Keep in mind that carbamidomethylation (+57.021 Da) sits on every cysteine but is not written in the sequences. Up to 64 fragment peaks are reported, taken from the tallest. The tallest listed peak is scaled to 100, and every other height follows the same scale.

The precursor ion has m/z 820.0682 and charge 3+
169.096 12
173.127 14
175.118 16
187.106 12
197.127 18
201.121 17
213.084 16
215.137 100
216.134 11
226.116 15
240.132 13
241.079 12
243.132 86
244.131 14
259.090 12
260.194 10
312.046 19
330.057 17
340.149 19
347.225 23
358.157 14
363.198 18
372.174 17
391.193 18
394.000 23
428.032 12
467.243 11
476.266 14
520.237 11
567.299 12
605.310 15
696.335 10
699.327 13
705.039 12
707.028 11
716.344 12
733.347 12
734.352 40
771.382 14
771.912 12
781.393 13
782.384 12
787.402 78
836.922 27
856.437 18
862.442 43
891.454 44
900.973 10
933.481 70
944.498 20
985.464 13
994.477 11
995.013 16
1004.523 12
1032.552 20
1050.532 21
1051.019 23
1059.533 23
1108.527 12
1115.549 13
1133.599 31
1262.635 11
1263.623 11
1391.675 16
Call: LEETSKVS[+79.9663]IEETVAKEEESLK
P(correct): 0.98
PTMs: phosphorylation on S8
Monoisotopic mass: 2457.1775 Da
Mass error: +2.1 ppm
Cleavages seen: 13 of 20
Protein: Microtubule-associated protein 2 (Map2, P15146)
Location: 442-462
Taxon: Rattus norvegicus
Precursor neutral mass: 2457.183 Da
Assigned peaks: y2 = 260.194, y3 = 347.225, y4 = 476.266, y5 = 605.310, y6 = 734.352, y7 = 862.442, y8 = 933.481, y8²⁺ = 467.243, y9 = 1032.552, y10 = 1133.599, y10²⁺ = 567.299, y11 = 1262.635, y12 = 1391.675, y12²⁺ = 696.335, y19²⁺ = 1108.527, b2 = 243.132, b3 = 372.174, y6-H2O = 716.344, y15-H3PO4²⁺ = 836.922, y16-H3PO4²⁺ = 900.973, y17-H3PO4²⁺ = 944.498, y18-H3PO4²⁺ = 995.013, y19-H3PO4²⁺ = 1059.533, b8-H3PO4 = 856.437, a2 = 215.137, precursor-H3PO4³⁺ = 787.402, int. TV-CO = 173.127, int. TV = 201.121, int. SK = 216.134, int. EE-H2O = 241.079, int. EE = 259.090

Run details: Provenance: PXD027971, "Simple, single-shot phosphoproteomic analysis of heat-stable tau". Organisms in this study: Macaca mulatta and Rattus norvegicus. Protease for the digest: trypsin. Instrument = Q Exactive.